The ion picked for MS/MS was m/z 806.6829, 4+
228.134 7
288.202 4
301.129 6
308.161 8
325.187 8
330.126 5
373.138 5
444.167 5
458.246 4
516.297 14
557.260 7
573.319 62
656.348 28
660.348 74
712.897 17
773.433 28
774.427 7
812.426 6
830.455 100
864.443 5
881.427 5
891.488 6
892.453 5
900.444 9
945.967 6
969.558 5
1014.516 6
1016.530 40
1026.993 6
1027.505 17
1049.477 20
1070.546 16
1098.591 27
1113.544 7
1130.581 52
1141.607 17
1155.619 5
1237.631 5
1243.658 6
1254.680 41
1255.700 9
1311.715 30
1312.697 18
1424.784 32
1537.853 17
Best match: NPIFLERVEGVGIIGGEEAINWGLSGPMLR - 99%
Modifications: none; Chemical formula: C145H231N39O42S; Precursor mass error: +5.1 ppm; Bond coverage: 17 of 29; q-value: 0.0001; From protein: NAD(P)H-quinone oxidoreductase subunit H, chloroplastic (ndhH, P56753); Organism: Arabidopsis thaliana; Observed mass: 3222.702 Da; Stretches of unproven order: N1-I3, F4-V8, G15-A19, P27-M28, L29-R30
Fragment matches: 228.13 [internal IN], 288.20 [y2], 301.13 [internal NW], 308.16 [b3-17], 325.19 [b3], 330.13 [internal EEA], 373.14 [internal GGEE], 516.30 [y4], 573.32 [y5], 656.35 [b12^2], 660.35 [y6], 712.90 [b13^2], 773.43 [y7], 830.46 [y8], 900.44 [y17^2], 969.56 [b8], 1016.53 [y9], 1098.59 [b9], 1113.54 [y10-17], 1130.58 [y10], 1155.62 [b10], 1243.66 [y11], 1254.68 [b11], 1311.72 [b12], 1424.78 [b13], 1537.85 [b14]

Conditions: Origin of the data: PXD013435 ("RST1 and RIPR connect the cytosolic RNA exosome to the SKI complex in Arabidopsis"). The biological material was derived from Arabidopsis thaliana. Co-immunoprecipitation proteomics in Arabidopsis flower buds to identify partners of the cytosolic RNA exosome. GFP-tagged RST1, RIPR, RRP41, RRP45B/CER7 and RRP45A were used as baits, compared with control IPs (wild type or free GFP with anti-GFP antibodies, and anti-HA IPs). Flower buds lysed in Tris/NaCl/Triton buffer; anti-GFP (or anti-HA control) magnetic microbead IP on MACS columns; on-bead elution, trypsin digestion; nanoLC-MS/MS on EASY-nLC 1000 with Q Exactive Plus. The protein sample was treated with trypsin for digestion.